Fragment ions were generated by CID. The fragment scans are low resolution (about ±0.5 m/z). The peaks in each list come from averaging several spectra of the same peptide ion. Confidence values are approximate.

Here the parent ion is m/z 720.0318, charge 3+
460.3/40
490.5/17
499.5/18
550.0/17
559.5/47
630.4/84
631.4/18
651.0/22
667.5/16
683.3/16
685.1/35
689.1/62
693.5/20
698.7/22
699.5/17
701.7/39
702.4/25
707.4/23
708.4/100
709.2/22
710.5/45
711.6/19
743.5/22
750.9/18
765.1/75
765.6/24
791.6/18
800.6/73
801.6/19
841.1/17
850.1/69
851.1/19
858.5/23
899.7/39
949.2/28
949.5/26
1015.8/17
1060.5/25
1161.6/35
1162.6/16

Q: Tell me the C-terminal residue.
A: Residue: arginine (R).

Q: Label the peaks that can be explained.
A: y(4) at 460.3, y(5) +V at 559.5, y(6) +A at 630.4, y(7) +I at 743.5, y(8) +D at 858.5, y(10) +SD at 1060.5, y(11) +T at 1161.6, y(19)++ at 1015.8, b(9)++ at 499.5, b(10)++ +T at 550.0, b(12)++ +SD at 651.0, b(13)++ +D at 708.4, b(14)++ +I at 765.1, b(17)++ +AVV at 899.7, b(18)++ +V at 949.2, b(15)-H2O++ or y(15)-H2O++ at 791.6, y(15)++ or b(15)++ at 800.6, b(16)-H2O++ or y(16)-H2O++ at 841.1, y(16)++ or b(16)++ at 850.1, y(6) M+1 at 631.4, y(11) M+1 at 1162.6

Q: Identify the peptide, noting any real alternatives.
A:
1. KPSM[Oxidation]VHDSVTSDDIAVVVSR, probability 0.99